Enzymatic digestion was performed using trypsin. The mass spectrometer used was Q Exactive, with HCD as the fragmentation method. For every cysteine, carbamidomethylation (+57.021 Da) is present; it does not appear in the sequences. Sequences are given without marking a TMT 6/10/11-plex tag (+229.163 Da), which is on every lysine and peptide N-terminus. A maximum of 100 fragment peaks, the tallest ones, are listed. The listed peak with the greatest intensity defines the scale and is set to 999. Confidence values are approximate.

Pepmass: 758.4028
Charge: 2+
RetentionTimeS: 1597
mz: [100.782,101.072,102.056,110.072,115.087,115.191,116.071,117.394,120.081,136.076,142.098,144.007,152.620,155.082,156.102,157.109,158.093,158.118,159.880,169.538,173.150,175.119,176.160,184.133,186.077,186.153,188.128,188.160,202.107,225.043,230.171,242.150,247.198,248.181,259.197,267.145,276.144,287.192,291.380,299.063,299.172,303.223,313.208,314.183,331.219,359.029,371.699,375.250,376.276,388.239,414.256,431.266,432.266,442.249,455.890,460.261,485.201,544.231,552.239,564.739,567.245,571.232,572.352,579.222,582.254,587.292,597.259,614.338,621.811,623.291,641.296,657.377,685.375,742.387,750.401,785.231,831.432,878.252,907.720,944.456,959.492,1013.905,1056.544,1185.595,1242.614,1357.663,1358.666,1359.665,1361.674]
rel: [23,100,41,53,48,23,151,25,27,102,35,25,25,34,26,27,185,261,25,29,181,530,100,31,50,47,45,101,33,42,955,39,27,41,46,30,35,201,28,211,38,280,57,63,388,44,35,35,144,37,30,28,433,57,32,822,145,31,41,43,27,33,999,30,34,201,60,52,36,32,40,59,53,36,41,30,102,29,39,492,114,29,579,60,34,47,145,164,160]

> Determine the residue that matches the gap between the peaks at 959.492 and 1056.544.
The interval measures 97.052 and matches proline (P), residue mass 97.053.

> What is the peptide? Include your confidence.
1. TEPGAGSDLQGVR, 99%

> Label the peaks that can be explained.
y1 175.119, y5 572.352, y8 831.432, y10 959.492, y11 1056.544, b1 331.219, b2 460.261, b4 614.338, b5 685.375, b6 742.387, b8 944.456, b10 1185.595, b11 1242.614, y1-H2O 157.109, y1-NH3 158.093, y3-NH3 314.183, b2-H2O 442.249, a1 303.223, a2 432.266, a5 657.377, internal-PG 155.082, internal-LQ 242.150, internal-LQG 299.172, internal-PGAGSD 485.201, immonium Q 101.072, immonium E 102.056, intact tag 230.171

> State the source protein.
Long-chain specific acyl-CoA dehydrogenase, mitochondrial (Acadl, P51174), residues 173 to 185.

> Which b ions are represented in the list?
b1, b2, b4, b5, b6, b8, b10 and b11.

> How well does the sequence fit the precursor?
Since the calculated m/z is 758.4019, the error works out to +1.2 ppm.

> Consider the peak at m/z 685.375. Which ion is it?
At m/z 685.375: b5, corresponding to the first 5 residues (TEPGA), charge 1+.